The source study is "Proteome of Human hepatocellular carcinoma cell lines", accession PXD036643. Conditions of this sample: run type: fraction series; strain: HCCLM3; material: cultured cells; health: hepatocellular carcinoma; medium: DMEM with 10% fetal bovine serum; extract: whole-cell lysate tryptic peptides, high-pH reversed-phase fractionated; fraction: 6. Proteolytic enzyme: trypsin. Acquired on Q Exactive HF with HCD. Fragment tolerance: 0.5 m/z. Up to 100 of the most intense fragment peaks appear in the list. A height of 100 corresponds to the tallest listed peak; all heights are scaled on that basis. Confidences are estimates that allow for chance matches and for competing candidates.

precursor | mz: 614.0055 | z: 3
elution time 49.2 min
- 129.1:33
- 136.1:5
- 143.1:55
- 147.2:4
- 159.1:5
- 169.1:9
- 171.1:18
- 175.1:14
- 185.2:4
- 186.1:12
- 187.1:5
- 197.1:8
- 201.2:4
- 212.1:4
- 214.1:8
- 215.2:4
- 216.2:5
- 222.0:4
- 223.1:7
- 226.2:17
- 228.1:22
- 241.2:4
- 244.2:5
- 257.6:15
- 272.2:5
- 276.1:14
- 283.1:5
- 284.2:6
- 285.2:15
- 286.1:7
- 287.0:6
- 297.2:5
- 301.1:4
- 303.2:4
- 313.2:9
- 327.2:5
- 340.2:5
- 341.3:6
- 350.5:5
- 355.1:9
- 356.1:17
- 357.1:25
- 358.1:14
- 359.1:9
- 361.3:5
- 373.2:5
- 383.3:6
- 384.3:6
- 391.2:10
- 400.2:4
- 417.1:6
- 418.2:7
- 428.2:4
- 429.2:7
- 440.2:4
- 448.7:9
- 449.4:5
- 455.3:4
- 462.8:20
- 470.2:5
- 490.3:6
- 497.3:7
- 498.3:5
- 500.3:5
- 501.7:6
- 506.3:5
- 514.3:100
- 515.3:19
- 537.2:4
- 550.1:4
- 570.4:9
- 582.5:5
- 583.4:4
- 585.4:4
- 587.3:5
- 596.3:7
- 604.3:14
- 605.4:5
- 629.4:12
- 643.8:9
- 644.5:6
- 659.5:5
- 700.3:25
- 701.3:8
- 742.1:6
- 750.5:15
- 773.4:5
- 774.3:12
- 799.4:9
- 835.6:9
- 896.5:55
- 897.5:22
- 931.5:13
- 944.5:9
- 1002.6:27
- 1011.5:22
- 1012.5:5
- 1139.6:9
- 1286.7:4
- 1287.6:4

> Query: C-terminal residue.
The residue is arginine (R).

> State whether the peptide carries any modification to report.
Negative.

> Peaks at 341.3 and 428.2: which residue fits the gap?
The residue mass of serine (S) is 87.0, which matches the gap of 86.9.

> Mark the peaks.
y1 (175.1), y2 (272.2), y5 (514.3), y5 2+ (257.6), y7 (700.3), y14 2+ (750.5), b2 (228.1), b3 (341.3), b4 (428.2), b9 (1011.5), b9 2+ (506.3), y9-H2O 2+ (462.8), y11-H2O (1139.6), y11-H2O 2+ (570.4), a3 (313.2), y5 isotope (515.3), y7 isotope (701.3), b9 isotope (1012.5)

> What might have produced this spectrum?
1. QVLSRVNTLEEGKGGPR (confidence 98%)

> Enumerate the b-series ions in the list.
b2, b3, b4 and b9.

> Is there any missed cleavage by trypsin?
2 (after R5 and K13).